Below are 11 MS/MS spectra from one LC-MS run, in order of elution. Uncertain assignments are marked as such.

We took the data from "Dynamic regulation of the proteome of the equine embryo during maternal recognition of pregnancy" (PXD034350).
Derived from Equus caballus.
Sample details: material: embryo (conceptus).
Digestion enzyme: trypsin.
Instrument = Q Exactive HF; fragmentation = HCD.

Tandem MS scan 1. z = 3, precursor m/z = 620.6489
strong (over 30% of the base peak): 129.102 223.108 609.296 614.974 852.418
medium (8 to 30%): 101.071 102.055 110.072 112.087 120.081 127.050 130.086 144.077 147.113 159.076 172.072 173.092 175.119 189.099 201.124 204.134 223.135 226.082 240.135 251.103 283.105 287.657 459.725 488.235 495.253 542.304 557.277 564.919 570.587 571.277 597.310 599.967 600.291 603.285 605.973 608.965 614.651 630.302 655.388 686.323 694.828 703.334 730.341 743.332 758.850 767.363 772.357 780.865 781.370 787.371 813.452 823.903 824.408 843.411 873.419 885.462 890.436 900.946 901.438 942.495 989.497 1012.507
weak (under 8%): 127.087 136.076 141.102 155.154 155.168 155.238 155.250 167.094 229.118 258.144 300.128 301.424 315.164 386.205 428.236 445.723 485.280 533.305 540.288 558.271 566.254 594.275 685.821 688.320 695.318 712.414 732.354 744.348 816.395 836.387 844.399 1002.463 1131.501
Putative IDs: no peptide assigned
Measured neutral mass: 1858.925 Da

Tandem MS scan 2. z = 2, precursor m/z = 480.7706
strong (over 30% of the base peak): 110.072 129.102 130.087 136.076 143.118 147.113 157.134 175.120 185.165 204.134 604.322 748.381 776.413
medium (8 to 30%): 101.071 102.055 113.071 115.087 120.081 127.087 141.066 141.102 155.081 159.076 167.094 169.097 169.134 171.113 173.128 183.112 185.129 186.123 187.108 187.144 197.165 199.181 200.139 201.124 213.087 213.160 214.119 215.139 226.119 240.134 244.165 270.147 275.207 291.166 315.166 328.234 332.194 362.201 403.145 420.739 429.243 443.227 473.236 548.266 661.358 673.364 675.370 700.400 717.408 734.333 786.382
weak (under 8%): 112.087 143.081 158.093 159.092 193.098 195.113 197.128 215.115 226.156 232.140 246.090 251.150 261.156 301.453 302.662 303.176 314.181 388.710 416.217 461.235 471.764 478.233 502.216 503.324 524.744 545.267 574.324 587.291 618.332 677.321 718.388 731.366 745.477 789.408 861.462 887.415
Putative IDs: not identified
Measured neutral mass: 959.527 Da

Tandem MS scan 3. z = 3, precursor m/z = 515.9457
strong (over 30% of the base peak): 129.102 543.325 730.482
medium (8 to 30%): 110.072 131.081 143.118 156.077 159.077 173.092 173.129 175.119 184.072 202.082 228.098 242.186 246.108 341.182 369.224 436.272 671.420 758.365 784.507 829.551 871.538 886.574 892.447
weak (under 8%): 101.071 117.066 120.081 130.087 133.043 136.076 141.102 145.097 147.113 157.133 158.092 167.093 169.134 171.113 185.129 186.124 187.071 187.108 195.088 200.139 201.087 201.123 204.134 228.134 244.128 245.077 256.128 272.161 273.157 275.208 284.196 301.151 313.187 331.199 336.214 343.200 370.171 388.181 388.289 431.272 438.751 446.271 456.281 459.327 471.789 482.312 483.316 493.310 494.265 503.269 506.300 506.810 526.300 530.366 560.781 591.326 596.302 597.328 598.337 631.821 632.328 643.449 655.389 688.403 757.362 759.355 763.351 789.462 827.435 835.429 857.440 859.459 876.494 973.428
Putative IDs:
1. GILAADESTGSIAK(+57.02)R | tentative
Measured neutral mass: 1544.815 Da
Fragment assignments: [(143.118, "a2+"), (175.119, "y1+"), (632.328, "y12++ 13C"), (596.302, "y11++"), (688.403, "y6+"), (876.494, "y8+"), (631.821, "y12++"), (171.113, "b2+"), (789.462, "y7+"), (859.459, "y8-NH3+"), (503.269, "y9++"), (757.362, "b8+"), (284.196, "b3+"), (560.781, "y10++"), (431.272, "y3+"), (158.092, "y1-NH3+"), (494.265, "y9-H2O++"), (438.751, "y8++")]

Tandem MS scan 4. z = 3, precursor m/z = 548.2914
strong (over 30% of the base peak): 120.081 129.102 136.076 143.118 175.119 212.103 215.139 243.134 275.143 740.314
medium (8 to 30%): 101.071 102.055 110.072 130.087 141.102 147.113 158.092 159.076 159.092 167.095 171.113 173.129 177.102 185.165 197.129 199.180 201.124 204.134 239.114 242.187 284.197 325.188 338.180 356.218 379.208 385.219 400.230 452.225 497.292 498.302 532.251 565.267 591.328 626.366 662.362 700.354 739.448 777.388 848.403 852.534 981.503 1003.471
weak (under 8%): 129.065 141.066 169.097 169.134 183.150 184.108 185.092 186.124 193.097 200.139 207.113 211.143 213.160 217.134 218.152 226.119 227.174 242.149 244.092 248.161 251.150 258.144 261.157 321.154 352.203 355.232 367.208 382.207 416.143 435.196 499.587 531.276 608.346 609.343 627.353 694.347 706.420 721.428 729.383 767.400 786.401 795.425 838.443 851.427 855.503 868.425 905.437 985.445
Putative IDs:
1. LKPNLGN(+0.98)GADLPNYR | fair
2. LKPN(+0.98)LGNGADLPNYR | speculative
Measured neutral mass: 1641.852 Da
Fragment assignments for the first candidate: [(175.119, "y1+"), (136.076, "imm. Y"), (275.143, "y4++"), (981.503, "b10+"), (662.362, "y5+"), (452.225, "y3+"), (777.388, "y6+"), (532.251, "y4-NH3+"), (242.187, "b2+"), (325.188, "internal-PNL"), (338.180, "y2+"), (158.092, "y1-NH3+"), (382.207, "internal-PNLG"), (435.196, "y3-NH3+"), (244.092, "internal-N(+0.98)GA"), (321.154, "y2-NH3+"), (905.437, "y8+")]

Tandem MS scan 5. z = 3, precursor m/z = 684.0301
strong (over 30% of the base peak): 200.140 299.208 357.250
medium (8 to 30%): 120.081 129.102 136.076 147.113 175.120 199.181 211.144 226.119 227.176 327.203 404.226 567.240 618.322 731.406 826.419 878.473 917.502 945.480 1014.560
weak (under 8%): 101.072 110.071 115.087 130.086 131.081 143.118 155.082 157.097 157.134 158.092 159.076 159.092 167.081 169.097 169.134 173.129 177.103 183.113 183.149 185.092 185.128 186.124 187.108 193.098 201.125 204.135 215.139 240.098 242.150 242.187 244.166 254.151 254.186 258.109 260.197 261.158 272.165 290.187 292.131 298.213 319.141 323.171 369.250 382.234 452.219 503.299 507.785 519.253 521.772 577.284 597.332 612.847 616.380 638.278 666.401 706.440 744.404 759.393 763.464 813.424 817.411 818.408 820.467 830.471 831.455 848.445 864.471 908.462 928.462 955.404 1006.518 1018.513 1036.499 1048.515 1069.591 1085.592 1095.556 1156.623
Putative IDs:
1. ILATPPQEDAPSVN(+0.98)ITNIR | firm
Measured neutral mass: 2049.068 Da
Fragment assignments: [(731.406, "y6+"), (1014.560, "y9+"), (917.502, "y8+"), (199.181, "a2+"), (826.419, "y15++"), (227.176, "b2+"), (175.120, "y1+"), (616.380, "y5+"), (503.299, "y4+"), (830.471, "y7+"), (507.785, "y9++"), (101.072, "imm. Q"), (158.092, "y1-NH3+"), (298.213, "b3+"), (1085.592, "y10+"), (817.411, "y15-H2O++"), (1018.513, "b10-H2O+")]

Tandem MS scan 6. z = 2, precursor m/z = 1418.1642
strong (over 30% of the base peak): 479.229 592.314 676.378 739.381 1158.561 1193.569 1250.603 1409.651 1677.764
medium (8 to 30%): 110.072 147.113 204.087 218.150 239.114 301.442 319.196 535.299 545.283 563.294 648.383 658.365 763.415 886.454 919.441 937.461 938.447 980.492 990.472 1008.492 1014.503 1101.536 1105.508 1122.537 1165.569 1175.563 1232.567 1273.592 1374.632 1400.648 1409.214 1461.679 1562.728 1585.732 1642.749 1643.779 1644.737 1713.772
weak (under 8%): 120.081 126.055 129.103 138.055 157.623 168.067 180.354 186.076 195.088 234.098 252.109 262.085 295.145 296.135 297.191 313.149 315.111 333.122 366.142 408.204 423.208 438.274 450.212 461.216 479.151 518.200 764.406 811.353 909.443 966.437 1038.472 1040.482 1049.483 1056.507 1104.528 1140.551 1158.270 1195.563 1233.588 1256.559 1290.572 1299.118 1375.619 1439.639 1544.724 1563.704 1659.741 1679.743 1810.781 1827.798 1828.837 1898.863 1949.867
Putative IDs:
1. HTGPGILS(+27.99)M(+15.99)ANAGPNTNGSQFFIC(+57.02)TAK | fair
Measured neutral mass: 2834.314 Da
Fragment assignments: [(1158.561, "y10+"), (479.229, "y4+"), (1193.569, "y22++"), (1409.651, "p-NH3++"), (592.314, "y5+"), (739.381, "y6+"), (1677.764, "b17+"), (676.378, "b7+"), (319.196, "y3+"), (886.454, "y7+"), (563.294, "b6+"), (239.114, "b2+"), (545.283, "b6-H2O+"), (658.365, "b7-H2O+"), (535.299, "a6+"), (110.072, "imm. H"), (218.150, "y2+"), (147.113, "y1+"), (1101.536, "y9+"), (1105.508, "b11-H2O+"), (648.383, "a7+"), (938.447, "b9+"), (1014.503, "y8+"), (1659.741, "b17-H2O+"), (333.122, "internal-M(+15.99)AN"), (1563.704, "b16+"), (966.437, "b20-H2O++"), (1233.588, "b13-H2O+"), (129.103, "y1-H2O+"), (1299.118, "y25++"), (1040.482, "b21-NH3++"), (461.216, "y4-H2O+"), (295.145, "internal-FF"), (262.085, "internal-C(+57.02)T"), (120.081, "imm. F"), (1290.572, "y25-NH3++"), (296.135, "b3+"), (313.149, "internal-PNT"), (1949.867, "b20+"), (450.212, "b5+"), (1140.551, "y10-H2O+")]

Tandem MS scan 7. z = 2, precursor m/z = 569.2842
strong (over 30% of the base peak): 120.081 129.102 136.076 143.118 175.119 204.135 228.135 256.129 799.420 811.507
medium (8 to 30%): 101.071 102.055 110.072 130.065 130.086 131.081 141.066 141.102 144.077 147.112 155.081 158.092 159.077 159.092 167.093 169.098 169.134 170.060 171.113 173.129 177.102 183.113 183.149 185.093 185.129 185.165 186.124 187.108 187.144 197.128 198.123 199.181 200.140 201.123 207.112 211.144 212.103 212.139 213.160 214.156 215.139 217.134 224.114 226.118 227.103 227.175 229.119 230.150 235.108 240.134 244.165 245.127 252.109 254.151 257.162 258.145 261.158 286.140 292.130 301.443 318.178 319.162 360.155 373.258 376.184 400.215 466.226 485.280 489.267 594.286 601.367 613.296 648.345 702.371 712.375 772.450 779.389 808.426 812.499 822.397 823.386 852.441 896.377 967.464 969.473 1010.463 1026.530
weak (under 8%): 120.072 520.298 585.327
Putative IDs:
1. APFDLFE(+57.02)NK | speculative
2. APFDLFENK(+57.02) | speculative
Measured neutral mass: 1136.554 Da
Fragment assignments for the first candidate: [(120.081, "imm. F"), (129.102, "y1-H2O+"), (147.112, "y1+"), (141.102, "a2+"), (169.098, "b2+"), (130.086, "y1-NH3+"), (969.473, "y7+"), (822.397, "y6+"), (261.158, "y2+"), (594.286, "y4+")]

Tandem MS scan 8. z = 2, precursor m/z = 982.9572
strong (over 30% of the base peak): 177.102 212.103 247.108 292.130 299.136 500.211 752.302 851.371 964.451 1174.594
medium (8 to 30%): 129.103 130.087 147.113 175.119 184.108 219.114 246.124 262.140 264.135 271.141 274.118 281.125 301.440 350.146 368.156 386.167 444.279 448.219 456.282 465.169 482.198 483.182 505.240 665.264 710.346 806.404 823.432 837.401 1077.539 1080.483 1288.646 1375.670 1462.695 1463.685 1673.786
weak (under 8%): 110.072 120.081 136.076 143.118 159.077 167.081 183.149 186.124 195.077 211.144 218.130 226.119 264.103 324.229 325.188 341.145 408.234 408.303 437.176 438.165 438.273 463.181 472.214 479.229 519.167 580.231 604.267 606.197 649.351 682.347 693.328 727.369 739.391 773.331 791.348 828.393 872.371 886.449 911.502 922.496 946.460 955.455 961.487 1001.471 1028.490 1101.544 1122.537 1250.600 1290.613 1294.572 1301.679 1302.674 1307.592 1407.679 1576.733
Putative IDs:
1. (+57.02)-FSPNSSNPIIVSC(+57.02)GWDK | fair
Measured neutral mass: 1963.900 Da
Fragment assignments: [(1174.594, "y10+"), (752.302, "y6+"), (851.371, "y7+"), (177.102, "a1+"), (212.103, "internal-PN"), (964.451, "y8+"), (500.211, "internal-PNSSN"), (292.130, "b2+"), (299.136, "internal-SPN"), (264.135, "a2+"), (1288.646, "y11+"), (505.240, "y4+"), (837.401, "y15++"), (665.264, "y5+"), (1673.786, "y15+"), (262.140, "y2+"), (129.103, "y1-H2O+"), (147.113, "y1+"), (1375.670, "y12+"), (1077.539, "y9+"), (281.125, "internal-SPN-H2O"), (386.167, "internal-SPNS"), (184.108, "internal-PN-CO"), (1462.695, "y13+"), (274.118, "b2-H2O+"), (448.219, "y3+"), (130.087, "y1-NH3+"), (120.081, "imm. F"), (325.188, "internal-NPI"), (183.149, "internal-PI-CO"), (1576.733, "y14+"), (324.229, "internal-PII"), (211.144, "internal-PI"), (438.273, "internal-NPII"), (773.331, "b7-H2O+"), (519.167, "internal-C(+57.02)GWD"), (828.393, "y15-H2O++"), (1001.471, "b9+")]

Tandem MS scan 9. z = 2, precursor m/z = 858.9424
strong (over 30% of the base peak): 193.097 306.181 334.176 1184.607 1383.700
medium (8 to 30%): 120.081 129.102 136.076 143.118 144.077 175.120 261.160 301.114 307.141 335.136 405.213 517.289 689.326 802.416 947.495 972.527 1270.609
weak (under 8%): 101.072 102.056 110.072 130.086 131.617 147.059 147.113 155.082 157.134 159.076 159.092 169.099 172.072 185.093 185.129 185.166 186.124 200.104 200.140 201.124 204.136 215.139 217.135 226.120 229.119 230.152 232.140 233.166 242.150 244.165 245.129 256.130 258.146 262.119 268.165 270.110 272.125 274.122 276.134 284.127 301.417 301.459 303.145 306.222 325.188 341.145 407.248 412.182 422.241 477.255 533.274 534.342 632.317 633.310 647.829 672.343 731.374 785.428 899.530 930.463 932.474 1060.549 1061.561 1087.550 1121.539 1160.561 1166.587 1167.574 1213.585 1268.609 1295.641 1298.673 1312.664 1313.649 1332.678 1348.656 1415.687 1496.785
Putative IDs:
1. (+57.02)-YIAQPDGLAVDWVGR | good
Measured neutral mass: 1715.870 Da
Fragment assignments: [(306.181, "a2+"), (1184.607, "y11+"), (193.097, "a1+"), (334.176, "b2+"), (1383.700, "y13+"), (972.527, "y9+"), (405.213, "b3+"), (517.289, "y4+"), (136.076, "imm. Y"), (175.120, "y1+"), (802.416, "y7+"), (632.317, "y5+"), (1295.641, "y12-NH3+"), (232.140, "y2+"), (159.092, "imm. W"), (1312.664, "y12+"), (647.829, "y12-H2O++"), (1087.550, "y10+"), (101.072, "imm. Q"), (226.120, "internal-QP"), (242.150, "internal-GLA"), (1167.574, "y11-NH3+"), (185.129, "internal-IA"), (270.110, "internal-PDG"), (412.182, "internal-AQPD"), (1166.587, "y11-H2O+"), (200.104, "internal-AQ"), (341.145, "internal-QPD"), (157.134, "internal-IA-CO"), (1496.785, "y14+"), (533.274, "b4+")]

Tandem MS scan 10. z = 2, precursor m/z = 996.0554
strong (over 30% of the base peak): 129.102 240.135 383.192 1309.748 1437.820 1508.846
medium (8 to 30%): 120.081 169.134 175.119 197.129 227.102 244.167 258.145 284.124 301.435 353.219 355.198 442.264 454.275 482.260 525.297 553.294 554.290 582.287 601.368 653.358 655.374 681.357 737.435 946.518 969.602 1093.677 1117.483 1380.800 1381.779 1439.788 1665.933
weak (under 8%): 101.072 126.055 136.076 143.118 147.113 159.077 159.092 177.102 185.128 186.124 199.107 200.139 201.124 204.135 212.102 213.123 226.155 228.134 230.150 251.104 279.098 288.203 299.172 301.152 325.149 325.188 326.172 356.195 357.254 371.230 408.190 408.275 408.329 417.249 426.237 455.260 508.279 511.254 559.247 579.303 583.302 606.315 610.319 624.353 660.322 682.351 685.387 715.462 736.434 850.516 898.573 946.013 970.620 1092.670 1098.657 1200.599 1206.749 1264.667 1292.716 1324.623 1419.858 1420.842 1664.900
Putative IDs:
1. VPEGVAGAPNEAALLALLER via the M+1 peak | firm
Measured neutral mass: 1990.096 Da (M+1 peak)
Fragment assignments: [(1309.748, "y12+"), (383.192, "b4+"), (1508.846, "y15+"), (1437.820, "y14+"), (355.198, "a4+"), (681.357, "b8+"), (197.129, "b2+"), (946.518, "y19++ 13C"), (1380.800, "y13+"), (653.358, "a8+"), (175.119, "y1+"), (284.124, "internal-PEG"), (482.260, "b5+"), (553.294, "b6+"), (169.134, "a2+"), (969.602, "y9+"), (655.374, "y12++"), (601.368, "y5+"), (228.134, "internal-GVA"), (610.319, "b7+"), (946.013, "y19++"), (326.172, "b3+"), (511.254, "internal-PEGVAG"), (1098.657, "y10+"), (898.573, "y8+"), (417.249, "y3+"), (1292.716, "y12-NH3+"), (299.172, "internal-VAGA")]

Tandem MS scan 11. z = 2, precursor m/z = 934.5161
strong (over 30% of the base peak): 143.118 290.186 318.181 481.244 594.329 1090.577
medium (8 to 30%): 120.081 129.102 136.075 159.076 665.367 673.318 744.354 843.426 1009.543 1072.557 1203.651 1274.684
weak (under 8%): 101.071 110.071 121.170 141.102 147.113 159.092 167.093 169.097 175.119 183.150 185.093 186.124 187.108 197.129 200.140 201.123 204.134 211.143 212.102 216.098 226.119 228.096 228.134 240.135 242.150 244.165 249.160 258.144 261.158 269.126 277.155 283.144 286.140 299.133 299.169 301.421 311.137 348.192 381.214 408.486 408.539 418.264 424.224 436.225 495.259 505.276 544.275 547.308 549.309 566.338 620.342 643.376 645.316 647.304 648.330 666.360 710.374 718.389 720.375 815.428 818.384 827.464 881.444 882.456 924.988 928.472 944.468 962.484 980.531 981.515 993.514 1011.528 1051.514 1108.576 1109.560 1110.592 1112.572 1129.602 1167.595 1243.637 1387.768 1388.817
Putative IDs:
1. (+57.02)-LFYLALPPSVYEAVTK | fair
Measured neutral mass: 1867.018 Da
Fragment assignments: [(1090.577, "y10+"), (481.244, "b3+"), (318.181, "b2+"), (290.186, "a2+"), (143.118, "a1+"), (594.329, "b4+"), (120.081, "imm. F"), (136.075, "imm. Y"), (665.367, "b5+"), (129.102, "y1-H2O+"), (673.318, "internal-PPSVYE"), (1274.684, "y12+"), (1203.651, "y11+"), (1072.557, "y10-H2O+"), (381.214, "internal-PPSV"), (993.514, "y9+"), (348.192, "internal-YLA"), (147.113, "y1+"), (1387.768, "y13+"), (710.374, "y6+"), (424.224, "internal-FYL"), (277.155, "internal-YL"), (211.143, "internal-LP"), (183.150, "internal-LP-CO"), (201.123, "internal-VT"), (547.308, "y5+"), (283.144, "internal-FY-CO"), (544.275, "internal-PPSVY"), (187.108, "internal-SV"), (249.160, "internal-YL-CO"), (169.097, "internal-SV-H2O"), (495.259, "internal-FYLA"), (418.264, "y4+"), (185.093, "internal-PS"), (311.137, "internal-FY"), (647.304, "internal-PSVYEA")]